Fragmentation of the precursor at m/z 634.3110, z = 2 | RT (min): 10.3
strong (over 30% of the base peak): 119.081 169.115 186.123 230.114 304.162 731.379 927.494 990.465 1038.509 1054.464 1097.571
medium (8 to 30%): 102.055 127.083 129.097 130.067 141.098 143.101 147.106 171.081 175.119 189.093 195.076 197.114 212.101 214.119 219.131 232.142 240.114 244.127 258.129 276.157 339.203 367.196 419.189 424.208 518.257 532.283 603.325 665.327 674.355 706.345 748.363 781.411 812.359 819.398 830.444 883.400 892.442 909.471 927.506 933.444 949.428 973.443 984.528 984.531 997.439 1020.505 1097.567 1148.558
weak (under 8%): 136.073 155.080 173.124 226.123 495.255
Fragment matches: y2+ = 276.16; y7+ = 781.41; y8+ = 909.47; y9+ = 1038.51; b2+ = 230.11; y8-NH3+ = 892.44; y9-H2O+ = 1020.51; y10-H2O+ = 1148.56; b2-H2O+ = 212.10; imm. E = 102.06
Best match: TQEQFSSAIEK 90%
Modified residues: none | Theoretical neutral mass: 1266.6092 Da | Matched intensity: 13% | Backbone bonds with an ion: 4 of 10 | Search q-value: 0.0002 | Measured neutral mass: 1266.607 Da | Order not shown by the fragments: T1-Q2, F5-I9, E10-K11

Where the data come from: Protease: trypsin.